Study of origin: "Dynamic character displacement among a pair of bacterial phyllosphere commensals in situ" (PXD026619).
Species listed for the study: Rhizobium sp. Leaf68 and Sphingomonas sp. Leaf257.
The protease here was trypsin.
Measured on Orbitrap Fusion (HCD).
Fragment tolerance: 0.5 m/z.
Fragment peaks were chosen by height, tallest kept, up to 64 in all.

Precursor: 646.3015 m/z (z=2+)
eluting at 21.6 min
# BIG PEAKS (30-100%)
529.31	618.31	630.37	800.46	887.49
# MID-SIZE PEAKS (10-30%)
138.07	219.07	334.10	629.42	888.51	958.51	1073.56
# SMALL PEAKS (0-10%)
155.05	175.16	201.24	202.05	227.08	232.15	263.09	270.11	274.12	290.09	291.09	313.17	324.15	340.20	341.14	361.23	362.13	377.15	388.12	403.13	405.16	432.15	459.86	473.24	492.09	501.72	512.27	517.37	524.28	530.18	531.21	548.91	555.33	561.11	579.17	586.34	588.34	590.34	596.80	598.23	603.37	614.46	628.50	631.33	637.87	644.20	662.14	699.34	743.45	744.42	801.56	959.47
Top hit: AM[+15.9949]DASGITPAEGR (very strong)
Molecular formula: C51H86N16O21S | Precursor error: +0.8 ppm | Intensity explained: 52% | Bonds covered: 11 of 12 | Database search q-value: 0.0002 | Order taken from the database: A1-M2
Interpreted peaks: y1 (175.16); y2 (232.15); y3 (361.23); y4 (432.15); y5 (529.31); y6 (630.37); y7 (743.45); y8 (800.46); y9 (887.49); y10 (958.51); y11 (1073.56); b2 (219.07); b3 (334.10); b4 (405.16); y5-NH3 (512.27); b2-H2O (201.24); b2-NH3 (202.05); b7-H2O (644.20); a4 (377.15); y5 M+1 (530.18); y6 M+1 (631.33); y7 M+1 (744.42); y8 M+1 (801.56); y9 M+1 (888.51); y10 M+1 (959.47)